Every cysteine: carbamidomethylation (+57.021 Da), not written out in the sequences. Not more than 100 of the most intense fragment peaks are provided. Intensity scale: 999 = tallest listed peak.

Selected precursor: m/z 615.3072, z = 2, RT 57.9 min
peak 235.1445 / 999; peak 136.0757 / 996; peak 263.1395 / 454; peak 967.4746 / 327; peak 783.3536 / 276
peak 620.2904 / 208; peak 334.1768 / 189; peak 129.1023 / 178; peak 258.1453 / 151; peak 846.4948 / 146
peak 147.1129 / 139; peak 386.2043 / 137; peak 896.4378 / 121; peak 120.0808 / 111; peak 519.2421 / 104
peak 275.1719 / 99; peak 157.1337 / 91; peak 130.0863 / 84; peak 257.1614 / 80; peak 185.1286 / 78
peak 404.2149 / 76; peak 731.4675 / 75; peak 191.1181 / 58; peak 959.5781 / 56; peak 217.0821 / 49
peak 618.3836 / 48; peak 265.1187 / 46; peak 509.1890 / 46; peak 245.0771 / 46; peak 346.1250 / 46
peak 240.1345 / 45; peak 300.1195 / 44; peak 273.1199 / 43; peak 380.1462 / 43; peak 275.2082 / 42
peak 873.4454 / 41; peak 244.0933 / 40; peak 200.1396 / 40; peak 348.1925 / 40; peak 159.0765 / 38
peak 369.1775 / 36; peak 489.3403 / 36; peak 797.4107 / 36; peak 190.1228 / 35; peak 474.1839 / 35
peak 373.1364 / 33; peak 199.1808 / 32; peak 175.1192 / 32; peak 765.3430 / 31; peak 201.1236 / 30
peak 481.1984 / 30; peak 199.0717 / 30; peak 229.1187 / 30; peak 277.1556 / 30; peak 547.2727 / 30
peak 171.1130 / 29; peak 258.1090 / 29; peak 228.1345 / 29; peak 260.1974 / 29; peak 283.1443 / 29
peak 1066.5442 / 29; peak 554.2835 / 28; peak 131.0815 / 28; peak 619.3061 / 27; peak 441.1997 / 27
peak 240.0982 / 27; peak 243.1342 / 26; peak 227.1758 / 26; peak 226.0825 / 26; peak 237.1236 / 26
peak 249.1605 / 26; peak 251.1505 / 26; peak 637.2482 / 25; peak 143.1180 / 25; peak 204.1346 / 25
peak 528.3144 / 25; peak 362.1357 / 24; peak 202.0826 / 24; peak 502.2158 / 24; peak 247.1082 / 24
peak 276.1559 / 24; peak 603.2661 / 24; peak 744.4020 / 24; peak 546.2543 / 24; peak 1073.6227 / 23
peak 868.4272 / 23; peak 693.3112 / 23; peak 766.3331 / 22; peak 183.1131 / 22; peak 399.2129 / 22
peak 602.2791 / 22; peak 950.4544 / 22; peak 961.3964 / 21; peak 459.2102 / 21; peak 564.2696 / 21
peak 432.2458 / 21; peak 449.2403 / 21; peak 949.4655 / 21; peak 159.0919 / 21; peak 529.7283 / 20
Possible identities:
#1 YVALYTDEQK - 0.99
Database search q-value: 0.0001
Source protein: Bacterial sugar transferase (wcfS, D5RFH4)
Taxon: Fusobacterium nucleatum
Residues the ladder does not order: none
Fragment assignments:
  235.1445 a2
  136.0757 imm. Y
  263.1395 b2
  967.4746 y8
  783.3536 y6
  620.2904 y5
  334.1768 b3
  129.1023 y1-H2O
  258.1453 y2-NH3
  147.1129 y1
  386.2043 y3-H2O
  896.4378 y7
  519.2421 y4
  275.1719 y2
  157.1337 int(AL-CO)
  130.0863 y1-NH3
  257.1614 y2-H2O
  185.1286 int(AL)
  404.2149 y3
  217.0821 int(TD)
  265.1187 int(YT)
  509.1890 int(YTDE)
  245.0771 int(DE)
  346.1250 int(TDE)
  380.1462 int(YTD)
  348.1925 int(ALY)
  474.1839 int(TDEQ)
  373.1364 int(DEQ)
  765.3430 y6-H2O
  199.0717 int(TD-H2O)
  277.1556 int(LY)
  171.1130 int(VA)
  258.1090 int(EQ)
  1066.5442 y9
  240.0982 int(EQ-H2O)
  237.1236 int(YT-CO)
  249.1605 int(LY-CO)
  143.1180 int(VA-CO)
  362.1357 int(YTD-H2O)
  502.2158 y4-NH3
  247.1082 int(YT-H2O)
  603.2661 y5-NH3
  766.3331 y6-NH3
  602.2791 y5-H2O
  950.4544 y8-NH3
  449.2403 int(ALYT)
  949.4655 y8-H2O

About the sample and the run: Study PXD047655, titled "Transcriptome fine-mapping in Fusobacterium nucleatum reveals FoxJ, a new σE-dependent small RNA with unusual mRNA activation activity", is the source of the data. Species: Fusobacterium nucleatum subsp. nucleatum ATCC 23726. Proteolytic enzyme: trypsin. Which instrument and fragmentation? Orbitrap Fusion and HCD.